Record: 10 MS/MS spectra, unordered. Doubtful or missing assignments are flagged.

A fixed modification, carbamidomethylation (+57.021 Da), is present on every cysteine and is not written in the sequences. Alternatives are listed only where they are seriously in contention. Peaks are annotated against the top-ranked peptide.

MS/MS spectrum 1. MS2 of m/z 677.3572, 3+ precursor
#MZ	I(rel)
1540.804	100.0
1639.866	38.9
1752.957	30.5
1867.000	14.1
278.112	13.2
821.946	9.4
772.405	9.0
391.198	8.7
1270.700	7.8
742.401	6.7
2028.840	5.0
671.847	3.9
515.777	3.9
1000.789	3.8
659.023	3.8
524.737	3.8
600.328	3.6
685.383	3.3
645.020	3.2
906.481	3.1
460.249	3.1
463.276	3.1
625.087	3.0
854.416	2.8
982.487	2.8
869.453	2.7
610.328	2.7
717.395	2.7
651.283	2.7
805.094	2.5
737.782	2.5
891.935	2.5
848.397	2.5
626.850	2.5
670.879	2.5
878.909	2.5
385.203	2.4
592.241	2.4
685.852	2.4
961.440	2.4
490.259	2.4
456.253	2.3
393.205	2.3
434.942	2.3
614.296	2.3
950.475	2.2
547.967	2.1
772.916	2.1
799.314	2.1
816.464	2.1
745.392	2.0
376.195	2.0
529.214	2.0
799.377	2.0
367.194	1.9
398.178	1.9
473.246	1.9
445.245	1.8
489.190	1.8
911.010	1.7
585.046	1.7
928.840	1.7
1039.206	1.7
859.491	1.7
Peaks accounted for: y4 at 460.249, y8 at 816.464, y14²⁺ at 742.401, y15 +G at 1540.804, y16 +V at 1639.866, y17 +L at 1752.957, y18 +N at 1867.000, b2 +YN at 278.112, b3 +L at 391.198, b4 +V at 490.259, b13²⁺ at 685.852, b4-NH3 at 473.246, internal VAER at 456.253
Peptide candidates:
#1 YNLVGDVAERPGVVTGLDR 80%

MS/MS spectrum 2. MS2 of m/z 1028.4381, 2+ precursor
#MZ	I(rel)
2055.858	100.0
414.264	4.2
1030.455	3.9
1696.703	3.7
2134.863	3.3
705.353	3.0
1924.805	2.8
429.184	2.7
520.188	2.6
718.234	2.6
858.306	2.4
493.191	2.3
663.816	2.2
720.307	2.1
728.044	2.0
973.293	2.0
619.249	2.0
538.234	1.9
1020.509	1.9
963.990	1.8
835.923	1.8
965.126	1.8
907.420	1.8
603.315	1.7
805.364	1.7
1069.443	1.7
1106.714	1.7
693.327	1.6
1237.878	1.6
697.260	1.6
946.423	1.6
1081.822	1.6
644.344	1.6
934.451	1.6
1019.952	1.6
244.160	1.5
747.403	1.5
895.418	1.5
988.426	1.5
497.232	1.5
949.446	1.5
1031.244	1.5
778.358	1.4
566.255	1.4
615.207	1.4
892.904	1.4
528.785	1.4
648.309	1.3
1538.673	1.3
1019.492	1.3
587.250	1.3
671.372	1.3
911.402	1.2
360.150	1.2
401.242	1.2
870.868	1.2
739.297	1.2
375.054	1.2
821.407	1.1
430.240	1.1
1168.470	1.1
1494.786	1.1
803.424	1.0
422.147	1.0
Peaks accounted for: y2 +PK at 244.160, y4 +GL at 414.264, y7 +GPD[+21.9819] at 705.353, y15 at 1696.703, y17 +DI at 1924.805, b3 +MDI at 360.150, b4 +C at 520.188, b5 +V at 619.249, y9-H2O at 946.423, precursor at 2055.858
Peptide candidates:
#1 MDICVSECPCVGPDGLPK with a sodium ion in place of a proton (+21.982 Da); the site is not settled 40%

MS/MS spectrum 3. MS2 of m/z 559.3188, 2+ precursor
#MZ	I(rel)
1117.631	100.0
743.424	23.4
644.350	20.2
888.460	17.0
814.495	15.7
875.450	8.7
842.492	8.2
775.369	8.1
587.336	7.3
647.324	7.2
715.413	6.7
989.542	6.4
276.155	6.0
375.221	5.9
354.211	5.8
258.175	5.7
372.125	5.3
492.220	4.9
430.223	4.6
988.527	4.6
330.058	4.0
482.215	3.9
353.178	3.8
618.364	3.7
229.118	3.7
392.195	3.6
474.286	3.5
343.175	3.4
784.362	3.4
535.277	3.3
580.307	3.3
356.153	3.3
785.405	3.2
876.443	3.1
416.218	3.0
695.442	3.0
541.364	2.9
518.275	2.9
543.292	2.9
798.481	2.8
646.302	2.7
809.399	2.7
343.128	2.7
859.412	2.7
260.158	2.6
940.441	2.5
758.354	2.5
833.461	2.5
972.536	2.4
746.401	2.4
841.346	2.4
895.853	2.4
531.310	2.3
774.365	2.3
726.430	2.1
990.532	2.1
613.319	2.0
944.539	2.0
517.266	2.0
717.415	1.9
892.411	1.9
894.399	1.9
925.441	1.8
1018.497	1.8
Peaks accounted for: none
Peptide candidates: unassigned

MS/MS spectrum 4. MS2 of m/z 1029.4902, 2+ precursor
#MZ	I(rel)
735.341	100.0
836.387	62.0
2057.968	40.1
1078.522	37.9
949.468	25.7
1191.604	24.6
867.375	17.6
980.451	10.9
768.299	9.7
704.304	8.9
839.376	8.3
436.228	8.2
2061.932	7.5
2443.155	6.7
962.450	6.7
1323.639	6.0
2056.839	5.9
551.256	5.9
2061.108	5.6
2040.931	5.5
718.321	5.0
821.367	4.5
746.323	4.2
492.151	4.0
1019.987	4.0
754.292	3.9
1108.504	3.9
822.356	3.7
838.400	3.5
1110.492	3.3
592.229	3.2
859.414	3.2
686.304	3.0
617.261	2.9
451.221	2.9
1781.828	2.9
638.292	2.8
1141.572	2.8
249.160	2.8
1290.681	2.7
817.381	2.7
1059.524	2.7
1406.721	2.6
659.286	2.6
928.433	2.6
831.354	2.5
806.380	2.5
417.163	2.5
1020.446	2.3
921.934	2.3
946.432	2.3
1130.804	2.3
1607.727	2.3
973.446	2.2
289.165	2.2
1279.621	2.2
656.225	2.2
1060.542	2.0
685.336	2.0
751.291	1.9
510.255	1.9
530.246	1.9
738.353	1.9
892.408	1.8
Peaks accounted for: none
Peptide candidates: not identified

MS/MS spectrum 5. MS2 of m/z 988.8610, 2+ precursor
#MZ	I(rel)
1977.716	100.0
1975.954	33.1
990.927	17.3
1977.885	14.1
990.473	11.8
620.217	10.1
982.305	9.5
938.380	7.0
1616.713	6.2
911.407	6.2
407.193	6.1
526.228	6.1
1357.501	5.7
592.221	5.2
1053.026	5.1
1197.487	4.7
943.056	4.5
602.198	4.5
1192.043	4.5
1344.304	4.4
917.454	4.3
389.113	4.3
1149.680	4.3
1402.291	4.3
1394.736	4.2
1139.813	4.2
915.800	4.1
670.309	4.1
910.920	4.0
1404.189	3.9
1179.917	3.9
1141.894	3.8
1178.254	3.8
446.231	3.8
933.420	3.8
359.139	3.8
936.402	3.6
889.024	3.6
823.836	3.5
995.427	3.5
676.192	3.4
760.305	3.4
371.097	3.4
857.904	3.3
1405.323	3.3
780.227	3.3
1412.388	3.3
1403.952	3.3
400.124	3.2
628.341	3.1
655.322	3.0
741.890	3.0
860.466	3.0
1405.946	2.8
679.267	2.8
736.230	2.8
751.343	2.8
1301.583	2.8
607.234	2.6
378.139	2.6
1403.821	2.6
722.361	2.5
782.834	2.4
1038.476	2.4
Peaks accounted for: y3 +MEK at 407.193, y7 at 938.380, y8 +G at 995.427, y10 +SN[+0.9840] at 1197.487, y11 +C at 1357.501, y11²⁺ at 679.267, b6 at 620.217, b9 +CSN[+0.9840] at 982.305, b6-H2O at 602.198, a6 at 592.221
Peptide candidates:
#1 CGDGMVCSN[+0.9840]GECIEMEK 70%

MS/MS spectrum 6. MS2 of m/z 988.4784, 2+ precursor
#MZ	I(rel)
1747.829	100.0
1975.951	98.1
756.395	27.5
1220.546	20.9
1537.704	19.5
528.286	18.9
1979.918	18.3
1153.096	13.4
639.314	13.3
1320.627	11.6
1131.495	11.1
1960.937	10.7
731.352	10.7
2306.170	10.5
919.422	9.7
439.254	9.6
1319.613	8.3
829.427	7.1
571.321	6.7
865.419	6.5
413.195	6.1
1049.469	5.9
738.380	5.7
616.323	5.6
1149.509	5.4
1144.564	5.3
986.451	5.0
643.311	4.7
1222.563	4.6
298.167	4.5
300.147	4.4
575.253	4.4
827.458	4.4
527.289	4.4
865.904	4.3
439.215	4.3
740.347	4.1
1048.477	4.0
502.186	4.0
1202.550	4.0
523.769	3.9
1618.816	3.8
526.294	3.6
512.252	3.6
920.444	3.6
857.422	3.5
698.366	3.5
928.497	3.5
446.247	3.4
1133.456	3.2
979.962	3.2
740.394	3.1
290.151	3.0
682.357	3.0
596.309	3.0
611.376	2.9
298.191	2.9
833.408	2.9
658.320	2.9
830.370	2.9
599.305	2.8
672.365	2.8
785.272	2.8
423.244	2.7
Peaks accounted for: y5 at 616.323, y6 +N[+0.9840] at 731.352, y8 +ST at 919.422, y9 +E at 1048.477, y10 +T at 1149.509, y10²⁺ at 575.253, y11 +A at 1220.546, y12 +V at 1319.613, y14 +SM at 1537.704, y16 +PI at 1747.829, b4 at 439.254, b5 +S at 526.294, b7 +MV at 756.395, b9 +AT at 928.497, b11 +ES at 1144.564, y5-NH3 at 599.305, y10-H2O at 1131.495, y11-H2O at 1202.550, y16-H2O²⁺ at 865.419, y16-NH3²⁺ at 865.904, b6-H2O at 639.314, b7-H2O at 738.380, precursor-NH3²⁺ at 979.962, precursor at 1975.951, internal HQF at 413.195, internal PISMV at 528.286, y12 isotope at 1320.627
Peptide candidates:
#1 DLPISMVATESTN[+0.9840]GHQFK 98%
Molecular formula: C85H134N22O30S | Error: +3.3 ppm | Matched intensity: 70% | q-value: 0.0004

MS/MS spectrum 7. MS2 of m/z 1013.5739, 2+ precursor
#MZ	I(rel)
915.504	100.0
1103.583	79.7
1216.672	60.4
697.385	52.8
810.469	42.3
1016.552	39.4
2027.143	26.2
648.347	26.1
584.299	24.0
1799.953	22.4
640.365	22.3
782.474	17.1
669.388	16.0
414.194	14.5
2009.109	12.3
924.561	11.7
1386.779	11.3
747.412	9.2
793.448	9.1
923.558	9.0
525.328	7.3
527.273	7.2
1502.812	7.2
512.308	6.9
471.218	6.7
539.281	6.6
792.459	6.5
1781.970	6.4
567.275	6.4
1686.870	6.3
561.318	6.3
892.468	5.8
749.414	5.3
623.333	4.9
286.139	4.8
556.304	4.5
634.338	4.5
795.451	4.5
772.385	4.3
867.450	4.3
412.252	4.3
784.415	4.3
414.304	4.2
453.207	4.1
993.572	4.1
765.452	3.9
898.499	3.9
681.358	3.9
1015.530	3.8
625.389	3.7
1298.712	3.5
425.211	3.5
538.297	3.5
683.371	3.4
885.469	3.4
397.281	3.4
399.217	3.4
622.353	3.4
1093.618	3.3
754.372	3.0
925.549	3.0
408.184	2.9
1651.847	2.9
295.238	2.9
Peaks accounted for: y4 at 561.318, y5 +S at 648.347, y6 +V at 747.412, y8 +PA at 915.504, y9 +T at 1016.552, y10 +S at 1103.583, y11 +L at 1216.672, y13 +GI at 1386.779, y16 +GQN[+0.9840] at 1686.870, y17 +I at 1799.953, b4 at 397.281, b6 +QN[+0.9840] at 640.365, b7 +G at 697.385, b8 +I at 810.469, b9 +L at 923.558, y8-NH3 at 898.499, y17-H2O at 1781.970, b6-H2O at 622.353, b6-NH3 at 623.333, b8-H2O at 792.459, b8-NH3 at 793.448, b10-NH3 at 993.572, b11-H2O at 1093.618, a7 at 669.388, a8 at 782.474, internal N[+0.9840]GI at 286.139, internal IIGQ at 412.252, internal IGQN[+0.9840] at 414.194
Peptide candidates:
#1 LIIGQN[+0.9840]GILSTPAVSCIIR 98%
Molecular formula: C89H156N24O27S | Error: +2.0 ppm | Matched intensity: 73%

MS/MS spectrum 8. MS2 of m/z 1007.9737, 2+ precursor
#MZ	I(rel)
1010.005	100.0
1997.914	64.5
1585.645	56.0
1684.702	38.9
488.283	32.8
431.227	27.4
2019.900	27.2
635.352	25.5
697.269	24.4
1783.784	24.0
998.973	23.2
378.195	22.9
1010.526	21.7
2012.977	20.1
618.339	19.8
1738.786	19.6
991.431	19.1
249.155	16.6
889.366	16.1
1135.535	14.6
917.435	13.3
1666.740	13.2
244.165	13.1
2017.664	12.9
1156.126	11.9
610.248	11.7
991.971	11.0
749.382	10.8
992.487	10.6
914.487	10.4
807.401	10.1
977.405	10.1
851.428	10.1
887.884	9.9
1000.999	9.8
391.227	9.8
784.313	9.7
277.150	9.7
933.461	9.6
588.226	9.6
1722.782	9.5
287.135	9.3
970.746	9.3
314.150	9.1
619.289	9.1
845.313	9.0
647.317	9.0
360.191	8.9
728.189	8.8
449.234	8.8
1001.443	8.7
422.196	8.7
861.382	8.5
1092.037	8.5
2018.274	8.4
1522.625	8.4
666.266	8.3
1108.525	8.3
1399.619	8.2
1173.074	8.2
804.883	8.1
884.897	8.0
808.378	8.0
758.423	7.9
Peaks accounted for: y2 +PK at 244.165, y3 +F at 391.227, y4 +P at 488.283, y5 +F at 635.352, y6 +N at 749.382, y9 +EEQ at 1135.535, y15 at 1738.786, b2 +YI at 277.150, b3 +T at 378.195, b4 +A at 449.234, y5-NH3 at 618.339, y15-NH3²⁺ at 861.382, y16-H2O²⁺ at 917.435, b3-H2O at 360.191, b4-H2O at 431.227, b9-H2O at 991.431, a2 at 249.155, precursor-H2O²⁺ at 998.973, internal TAN at 287.135
Peptide candidates:
#1 YITANTDTEEQNFPFPK 99%
Molecular formula: C91H131N21O31 | Error: +0.4 ppm | Matched intensity: 30% | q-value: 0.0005

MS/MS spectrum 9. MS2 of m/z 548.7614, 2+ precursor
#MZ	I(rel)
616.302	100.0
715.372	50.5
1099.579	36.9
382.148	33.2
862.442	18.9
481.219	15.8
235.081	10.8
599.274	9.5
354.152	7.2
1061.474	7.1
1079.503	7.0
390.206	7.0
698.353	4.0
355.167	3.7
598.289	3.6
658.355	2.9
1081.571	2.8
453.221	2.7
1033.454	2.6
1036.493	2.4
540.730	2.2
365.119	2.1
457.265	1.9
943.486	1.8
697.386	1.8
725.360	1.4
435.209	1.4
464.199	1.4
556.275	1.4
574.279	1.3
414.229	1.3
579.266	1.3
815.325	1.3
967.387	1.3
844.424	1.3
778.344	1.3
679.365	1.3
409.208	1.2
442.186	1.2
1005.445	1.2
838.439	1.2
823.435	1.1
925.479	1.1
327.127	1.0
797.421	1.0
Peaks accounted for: y4 at 390.206, y6 +PE at 616.302, y7 +V at 715.372, y8 +F at 862.442, b2 +N[-17.0265]H at 235.081, b3 +F at 382.148, b4 +V at 481.219, b7 +PEA at 778.344, y6-H2O at 598.289, y6-NH3 at 599.274, y7-NH3 at 698.353, y8-H2O at 844.424, b3-NH3 at 365.119, b4-NH3 at 464.199, a3 at 354.152, a4 at 453.221
Peptide candidates:
#1 N[-17.0265]HFVPEAGSR 75%

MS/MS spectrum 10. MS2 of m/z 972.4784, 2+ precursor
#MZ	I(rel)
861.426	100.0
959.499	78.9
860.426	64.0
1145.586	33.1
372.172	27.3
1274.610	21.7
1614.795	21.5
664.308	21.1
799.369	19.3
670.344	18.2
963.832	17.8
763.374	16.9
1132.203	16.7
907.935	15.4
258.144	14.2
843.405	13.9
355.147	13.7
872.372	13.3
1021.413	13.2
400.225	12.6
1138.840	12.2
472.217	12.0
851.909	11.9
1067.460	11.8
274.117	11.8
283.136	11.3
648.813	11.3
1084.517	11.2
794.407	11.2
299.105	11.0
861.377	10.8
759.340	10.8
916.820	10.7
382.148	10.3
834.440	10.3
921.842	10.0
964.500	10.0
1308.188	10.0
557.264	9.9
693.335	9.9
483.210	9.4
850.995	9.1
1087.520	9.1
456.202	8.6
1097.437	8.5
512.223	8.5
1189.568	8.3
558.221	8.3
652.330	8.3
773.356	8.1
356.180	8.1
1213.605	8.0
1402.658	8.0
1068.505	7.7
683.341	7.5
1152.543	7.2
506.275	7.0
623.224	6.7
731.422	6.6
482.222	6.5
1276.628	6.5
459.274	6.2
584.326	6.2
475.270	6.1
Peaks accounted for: y5 at 664.308, y6 +V at 763.374, y7 +P at 860.426, y8 +V at 959.499, y9 +W at 1145.586, y10 +E at 1274.610, y11 +Q at 1402.658, b3 +LEE at 372.172, b6 +LGQ at 670.344, b7 +E at 799.369, b9 +WV at 1084.517, y7-NH3 at 843.405, y11-NH3²⁺ at 693.335, b6-H2O at 652.330
Peptide candidates:
#1 LEELGQEWVPVESSWR 99%
Molecular formula: C88H130N22O28 | Error: -0.1 ppm | Matched intensity: 37% | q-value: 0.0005

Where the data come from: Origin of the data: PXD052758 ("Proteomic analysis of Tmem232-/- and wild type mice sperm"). In terms of species, the sample is from Mus musculus. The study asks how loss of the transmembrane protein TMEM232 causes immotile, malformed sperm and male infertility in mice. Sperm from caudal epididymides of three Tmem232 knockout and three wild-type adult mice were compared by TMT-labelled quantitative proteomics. The digesting enzyme was trypsin. The peptides were measured on timsTOF Pro. Processing: isotope clusters collapsed and converted to charge 1; other peaks left as measured.